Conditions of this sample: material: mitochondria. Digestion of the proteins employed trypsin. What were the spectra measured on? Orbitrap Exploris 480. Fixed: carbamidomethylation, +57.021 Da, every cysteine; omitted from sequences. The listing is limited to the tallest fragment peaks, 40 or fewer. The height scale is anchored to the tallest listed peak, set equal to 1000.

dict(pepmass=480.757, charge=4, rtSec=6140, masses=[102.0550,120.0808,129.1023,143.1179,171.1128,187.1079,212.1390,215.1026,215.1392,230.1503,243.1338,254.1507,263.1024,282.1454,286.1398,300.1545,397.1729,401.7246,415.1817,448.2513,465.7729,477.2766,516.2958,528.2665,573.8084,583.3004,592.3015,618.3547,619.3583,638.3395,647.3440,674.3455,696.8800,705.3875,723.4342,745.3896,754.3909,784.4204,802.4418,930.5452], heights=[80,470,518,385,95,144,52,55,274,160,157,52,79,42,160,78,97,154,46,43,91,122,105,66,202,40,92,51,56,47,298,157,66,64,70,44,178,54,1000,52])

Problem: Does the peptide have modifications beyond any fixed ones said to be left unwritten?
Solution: Negative.

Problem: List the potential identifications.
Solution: LEGIDVFDTKPLDSSRK (confidence 0.99)

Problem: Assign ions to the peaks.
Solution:
* 102.06 = Imm-E
* 120.08 = Imm-F
* 129.10 = y1-H2O
* 143.12 = internal GI-CO
* 171.11 = internal GI
* 187.11 = internal DV-CO
* 212.14 = internal TK-H2O
* 215.10 = internal DV
* 215.14 = a2
* 230.15 = internal TK
* 243.13 = b2
* 263.10 = internal FD
* 282.15 = b3-H2O
* 286.14 = internal GID
* 300.15 = b3
* 401.72 = y7²⁺
* 415.18 = internal EGID
* 465.77 = y8²⁺
* 477.28 = y4
* 516.30 = y9²⁺
* 528.27 = b5
* 573.81 = y10²⁺
* 592.30 = y5
* 638.34 = y11-H2O²⁺
* 647.34 = y11²⁺
* 696.88 = y12²⁺
* 705.39 = y6
* 745.39 = y13-H2O²⁺
* 754.39 = y13²⁺
* 802.44 = y7
* 930.55 = y8